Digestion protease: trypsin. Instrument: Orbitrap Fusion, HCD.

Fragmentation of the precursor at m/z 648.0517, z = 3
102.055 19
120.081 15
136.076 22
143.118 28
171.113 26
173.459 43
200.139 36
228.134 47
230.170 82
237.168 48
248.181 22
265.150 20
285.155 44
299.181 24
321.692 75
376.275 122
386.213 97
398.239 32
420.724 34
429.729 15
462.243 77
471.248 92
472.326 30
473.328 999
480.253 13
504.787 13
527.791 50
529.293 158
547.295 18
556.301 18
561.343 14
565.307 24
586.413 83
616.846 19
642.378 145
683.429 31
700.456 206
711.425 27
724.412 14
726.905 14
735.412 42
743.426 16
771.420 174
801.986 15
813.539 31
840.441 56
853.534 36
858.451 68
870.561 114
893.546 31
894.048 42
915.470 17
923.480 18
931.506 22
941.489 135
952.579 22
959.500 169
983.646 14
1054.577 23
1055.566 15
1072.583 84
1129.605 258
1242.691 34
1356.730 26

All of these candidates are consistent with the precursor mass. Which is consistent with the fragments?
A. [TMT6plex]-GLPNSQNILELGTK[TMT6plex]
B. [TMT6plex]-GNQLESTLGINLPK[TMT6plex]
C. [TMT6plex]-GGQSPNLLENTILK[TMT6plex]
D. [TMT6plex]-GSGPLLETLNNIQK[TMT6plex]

The answer is B.

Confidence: high, 99%
Ion assignments:
376.275 → y1 +K[TMT6plex]
473.328 → y2 +P
237.168 → y2^2
586.413 → y3 +L
700.456 → y4 +N
813.539 → y5 +I
870.561 → y6 +G
983.646 → y7 +L
529.293 → b3 +[TMT6plex]-GNQ
642.378 → b4 +L
771.420 → b5 +E
858.451 → b6 +S
959.500 → b7 +T
1072.583 → b8 +L
1129.605 → b9 +G
1242.691 → b10 +I
1356.730 → b11 +N
683.429 → y4-17
853.534 → y6-17
840.441 → b6-18
941.489 → b7-18
1054.577 → b8-18
1055.566 → b8-17
743.426 → a5
931.506 → a7
143.118 → int(LG-28)
171.113 → int(LG)
200.139 → int(IN-28)
228.134 → int(IN)
285.155 → int(GIN)
398.239 → int(LGIN)
102.055 → immonium E
230.170 → tag ion